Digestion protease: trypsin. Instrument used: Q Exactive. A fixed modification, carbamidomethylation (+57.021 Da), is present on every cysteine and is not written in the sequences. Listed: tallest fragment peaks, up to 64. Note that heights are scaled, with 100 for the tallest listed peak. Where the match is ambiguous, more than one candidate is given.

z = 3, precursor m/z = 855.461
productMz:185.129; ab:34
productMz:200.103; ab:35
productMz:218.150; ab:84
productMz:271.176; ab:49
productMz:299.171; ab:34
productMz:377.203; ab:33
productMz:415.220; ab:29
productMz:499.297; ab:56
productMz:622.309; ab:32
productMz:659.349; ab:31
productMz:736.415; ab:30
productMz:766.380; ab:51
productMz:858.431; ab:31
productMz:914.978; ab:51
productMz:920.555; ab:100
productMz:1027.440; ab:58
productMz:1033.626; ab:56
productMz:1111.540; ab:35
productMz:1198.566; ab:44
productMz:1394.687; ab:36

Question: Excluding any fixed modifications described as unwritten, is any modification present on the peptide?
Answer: None to report.

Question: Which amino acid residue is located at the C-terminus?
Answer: Lysine, K.

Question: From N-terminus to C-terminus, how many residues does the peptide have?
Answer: 23 amino acid residues.

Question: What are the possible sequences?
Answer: AAGVWHLFNDSPVHIALIEYLAK
How sure: 99%
Close rivals: -

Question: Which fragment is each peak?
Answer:
| m/z | ion |
|---|---|
| 185.129 | IA internal |
| 200.103 | b3 |
| 218.150 | y2 |
| 271.176 | a4 |
| 299.171 | b4 |
| 622.309 | b6 |
| 736.415 | y6 |
| 766.380 | b14++ |
| 858.431 | b16++ |
| 914.978 | b17++ |
| 920.555 | y8 |
| 1033.626 | y9 |
| 1111.540 | b10 |
| 1198.566 | b11 |
| 1394.687 | b13 |